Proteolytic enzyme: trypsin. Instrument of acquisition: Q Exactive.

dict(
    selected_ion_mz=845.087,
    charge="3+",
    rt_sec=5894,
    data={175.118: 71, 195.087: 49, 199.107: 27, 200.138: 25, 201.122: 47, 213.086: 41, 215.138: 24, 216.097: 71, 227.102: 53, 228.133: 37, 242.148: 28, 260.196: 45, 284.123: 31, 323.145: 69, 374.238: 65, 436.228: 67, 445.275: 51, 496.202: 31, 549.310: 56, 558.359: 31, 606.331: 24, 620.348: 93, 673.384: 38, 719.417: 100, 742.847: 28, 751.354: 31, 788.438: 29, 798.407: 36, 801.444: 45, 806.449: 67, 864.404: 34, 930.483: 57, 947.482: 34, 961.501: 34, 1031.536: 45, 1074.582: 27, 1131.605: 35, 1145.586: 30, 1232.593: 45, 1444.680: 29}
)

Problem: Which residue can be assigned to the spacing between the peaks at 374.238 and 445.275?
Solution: The residue mass of alanine (A) is 71.037, which matches the gap of 71.037.

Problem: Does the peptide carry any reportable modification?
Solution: No, none.

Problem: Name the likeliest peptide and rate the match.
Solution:
* GHQLLAVSPEGPDSNTEQDLANLK - secure, 99%

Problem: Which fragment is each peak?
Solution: 195.087 b2 | 199.107 int(PE-CO) | 200.138 int(NL-CO) | 213.086 int(PD) | 216.097 int(NT) | 227.102 int(PE) | 228.133 int(NL) | 242.148 int(QL) | 260.196 y2 | 284.123 int(PEG) | 323.145 b3 | 374.238 y3 | 436.228 b4 | 445.275 y4 | 496.202 int(PEGPD) | 549.310 b5 | 558.359 y5 | 620.348 b6 | 673.384 y6 | 719.417 b7 | 751.354 y14(2+) | 788.438 b8-H2O | 801.444 y7 | 806.449 b8 | 864.404 y16(2+) | 930.483 y8 | 1031.536 y9 | 1444.680 y13

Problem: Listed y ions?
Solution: y2, y3, y4, y5, y6, y7, y8, y9, y13, y14 and y16.